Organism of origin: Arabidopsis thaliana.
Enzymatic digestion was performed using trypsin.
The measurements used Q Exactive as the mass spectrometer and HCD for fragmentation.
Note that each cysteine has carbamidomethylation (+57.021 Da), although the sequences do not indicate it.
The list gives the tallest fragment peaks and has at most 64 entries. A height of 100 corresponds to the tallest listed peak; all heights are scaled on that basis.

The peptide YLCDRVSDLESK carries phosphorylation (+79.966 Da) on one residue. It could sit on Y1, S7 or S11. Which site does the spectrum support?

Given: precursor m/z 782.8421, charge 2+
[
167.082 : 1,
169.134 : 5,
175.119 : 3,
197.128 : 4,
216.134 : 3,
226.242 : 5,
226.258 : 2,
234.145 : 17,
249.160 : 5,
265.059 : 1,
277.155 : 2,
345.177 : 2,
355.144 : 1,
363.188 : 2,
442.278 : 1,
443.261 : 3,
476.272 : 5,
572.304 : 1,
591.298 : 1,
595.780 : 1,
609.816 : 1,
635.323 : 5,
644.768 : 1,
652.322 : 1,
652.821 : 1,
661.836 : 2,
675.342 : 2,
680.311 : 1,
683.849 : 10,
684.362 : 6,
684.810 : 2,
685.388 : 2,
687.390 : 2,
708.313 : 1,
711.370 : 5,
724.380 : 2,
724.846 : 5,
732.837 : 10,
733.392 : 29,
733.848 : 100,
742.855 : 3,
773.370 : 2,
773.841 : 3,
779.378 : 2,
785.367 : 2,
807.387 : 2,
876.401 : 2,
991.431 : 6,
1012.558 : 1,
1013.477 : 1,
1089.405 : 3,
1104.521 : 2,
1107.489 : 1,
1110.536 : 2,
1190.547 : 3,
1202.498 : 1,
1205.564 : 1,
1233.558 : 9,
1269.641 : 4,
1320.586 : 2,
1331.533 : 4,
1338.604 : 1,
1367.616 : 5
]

It is S7, and not S11, that fits y2 at 234.145, y4 at 476.272 and b10 at 1331.533. What is seen for b2 at 277.155, b5 at 708.313 and b6 at 807.387 fits S7 and does not fit Y1. It is on S7, making the peptide YLCDRVS[+79.9663]DLESK.

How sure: 99%
Peak assignments: 216.134 [y2-18], 234.145 [y2], 249.160 [a2], 277.155 [b2], 345.177 [y3-18], 363.188 [y3], 476.272 [y4], 591.298 [y5], 595.780 [y10-98^2], 644.768 [y10^2], 652.322 [y11-98^2], 652.821 [y11-98^2 iso1], 708.313 [b5], 733.848 [prec-98^2], 773.841 [prec-18^2], 807.387 [b6], 876.401 [b7-98], 991.431 [b8-98], 1089.405 [b8], 1104.521 [b9-98], 1190.547 [y10-98], 1202.498 [b9], 1233.558 [b10-98], 1320.586 [b11-98], 1331.533 [b10]